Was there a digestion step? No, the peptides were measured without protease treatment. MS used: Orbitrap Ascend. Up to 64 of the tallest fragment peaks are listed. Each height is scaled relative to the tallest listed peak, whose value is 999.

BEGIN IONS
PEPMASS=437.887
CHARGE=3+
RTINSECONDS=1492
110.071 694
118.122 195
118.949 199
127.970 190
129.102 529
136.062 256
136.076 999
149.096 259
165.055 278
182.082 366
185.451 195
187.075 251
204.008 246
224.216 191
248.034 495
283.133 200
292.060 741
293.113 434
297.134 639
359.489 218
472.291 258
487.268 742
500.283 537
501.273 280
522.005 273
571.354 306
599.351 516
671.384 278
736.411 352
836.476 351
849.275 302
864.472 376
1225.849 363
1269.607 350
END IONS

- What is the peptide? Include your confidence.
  {"RETIVHQHEY": 0.99}

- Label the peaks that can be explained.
  182.082 -> y1 +Y, 500.283 -> b4, 599.351 -> b5 +V, 736.411 -> b6 +H, 864.472 -> b7 +Q, 501.273 -> b8^2 +H, 293.113 -> y2-18, 472.291 -> a4, 571.354 -> a5, 836.476 -> a7, 110.071 -> immonium H, 136.076 -> immonium Y

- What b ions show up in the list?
  b4, b5, b6, b7 and b8.